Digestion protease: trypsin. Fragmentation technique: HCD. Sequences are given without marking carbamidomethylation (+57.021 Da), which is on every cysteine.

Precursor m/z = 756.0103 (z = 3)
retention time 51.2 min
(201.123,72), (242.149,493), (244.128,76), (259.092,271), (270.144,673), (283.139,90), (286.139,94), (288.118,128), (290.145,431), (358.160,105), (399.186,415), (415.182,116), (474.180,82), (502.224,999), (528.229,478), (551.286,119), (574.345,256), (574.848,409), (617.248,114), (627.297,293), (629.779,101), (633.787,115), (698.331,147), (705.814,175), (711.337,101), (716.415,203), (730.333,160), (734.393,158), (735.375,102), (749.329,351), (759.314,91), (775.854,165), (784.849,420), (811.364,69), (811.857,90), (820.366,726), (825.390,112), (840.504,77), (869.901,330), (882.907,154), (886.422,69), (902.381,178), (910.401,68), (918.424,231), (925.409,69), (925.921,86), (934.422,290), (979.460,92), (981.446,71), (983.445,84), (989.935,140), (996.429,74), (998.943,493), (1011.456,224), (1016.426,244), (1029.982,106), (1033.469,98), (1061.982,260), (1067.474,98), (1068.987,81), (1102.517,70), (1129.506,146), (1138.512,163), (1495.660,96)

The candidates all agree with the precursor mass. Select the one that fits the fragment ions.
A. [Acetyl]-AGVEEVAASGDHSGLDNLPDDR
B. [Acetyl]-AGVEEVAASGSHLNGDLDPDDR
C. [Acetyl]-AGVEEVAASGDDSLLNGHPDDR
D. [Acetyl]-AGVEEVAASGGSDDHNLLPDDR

Answer: B

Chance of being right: 99%
Ions assigned: 502.224 y4, 820.366 y16^2, 270.144 b3, 998.943 y19^2, 242.149 a3, 528.229 b5, 290.145 y2, 784.849 y15^2, 399.186 b4, 749.329 y14^2, 869.901 y17^2, 627.297 b6, 934.422 y18^2, 259.092 int(EE), 1016.426 y9, 902.381 y8, 705.814 y13^2, 730.333 y6, 882.907 b18^2, 698.331 b7, 1129.506 y10, 989.935 y19-18^2, 415.182 int(GVEE), 633.787 y11^2, 617.248 y5, 825.390 b17^2, 358.160 int(VEE), 711.337 b15^2, 286.139 int(GVE), 811.857 y16-17^2, 811.364 y16-18^2, 925.409 y18-18^2